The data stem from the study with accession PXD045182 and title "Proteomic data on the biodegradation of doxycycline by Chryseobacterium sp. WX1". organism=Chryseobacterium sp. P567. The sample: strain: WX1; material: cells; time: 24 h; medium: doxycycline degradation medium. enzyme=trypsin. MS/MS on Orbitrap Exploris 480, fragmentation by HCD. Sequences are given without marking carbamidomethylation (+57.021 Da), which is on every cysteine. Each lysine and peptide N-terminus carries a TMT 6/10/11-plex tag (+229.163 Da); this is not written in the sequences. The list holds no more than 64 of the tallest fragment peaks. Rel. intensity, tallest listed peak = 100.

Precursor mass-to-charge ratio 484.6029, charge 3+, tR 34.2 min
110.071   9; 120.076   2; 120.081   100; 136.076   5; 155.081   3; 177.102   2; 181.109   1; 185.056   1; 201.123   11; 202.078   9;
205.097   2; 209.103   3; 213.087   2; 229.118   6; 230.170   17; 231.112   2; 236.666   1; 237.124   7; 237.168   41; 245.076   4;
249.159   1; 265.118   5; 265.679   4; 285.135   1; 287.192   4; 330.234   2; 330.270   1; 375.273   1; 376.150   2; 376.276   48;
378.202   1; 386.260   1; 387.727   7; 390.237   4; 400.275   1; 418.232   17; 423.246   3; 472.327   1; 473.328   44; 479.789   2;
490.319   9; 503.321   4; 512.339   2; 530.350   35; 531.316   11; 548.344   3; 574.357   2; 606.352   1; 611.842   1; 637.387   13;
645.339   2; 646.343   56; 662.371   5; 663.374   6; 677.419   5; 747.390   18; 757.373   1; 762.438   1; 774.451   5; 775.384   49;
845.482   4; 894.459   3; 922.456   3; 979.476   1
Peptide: GMLDEFGPK, very strong, 99%
Elemental formula: C60[13C]8H108N12[15N]2O18S; Calculated monoisotopic mass: 1450.7896 Da; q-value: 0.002
Ion assignments: 120.081 [immonium F]; 155.081 [internal GP]; 177.102 [internal FG-CO]; 201.123 [internal LD-CO]; 205.097 [internal FG]; 229.118 [internal LD]; 230.170 [tag ion]; 237.168 [y2++]; 245.076 [internal DE]; 265.679 [y3++]; 287.192 [b1+]; 376.276 [y1+]; 390.237 [a2+]; 418.232 [b2+]; 473.328 [y2+]; 503.321 [a3+]; 512.339 [y3-H2O+]; 530.350 [y3+]; 531.316 [b3+]; 646.343 [b4+]; 677.419 [y4+]; 747.390 [a5+]; 757.373 [b5-H2O+]; 775.384 [b5+]; 894.459 [a6+]; 922.456 [b6+]; 979.476 [b7+]